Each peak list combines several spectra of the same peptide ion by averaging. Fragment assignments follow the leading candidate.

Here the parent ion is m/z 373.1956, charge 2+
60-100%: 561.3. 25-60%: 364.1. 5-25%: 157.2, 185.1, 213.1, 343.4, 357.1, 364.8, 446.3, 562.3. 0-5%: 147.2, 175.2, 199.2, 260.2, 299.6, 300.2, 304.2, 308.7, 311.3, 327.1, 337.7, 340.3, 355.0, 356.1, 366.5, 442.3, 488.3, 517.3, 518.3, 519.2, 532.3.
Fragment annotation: a2 = 157.2, y1 = 175.2, b2 = 185.1, b3 = 300.2, y2 = 304.2, p-18(2+) = 364.1, y4 = 446.3, y5 = 561.3, y5 M+1 = 562.3
Ranking:
  AIDAAER [near certain]
Modified residues: none | Elemental formula: C30H52N10O12 | Calculated monoisotopic mass: 744.3766 Da | Intensity explained: 78% | Bond coverage: 4 of 6 | Taxon: Escherichia coli

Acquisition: Sample organism: Escherichia coli. The data were collected using CID fragmentation. Expect fragment mass errors of up to 0.5 m/z.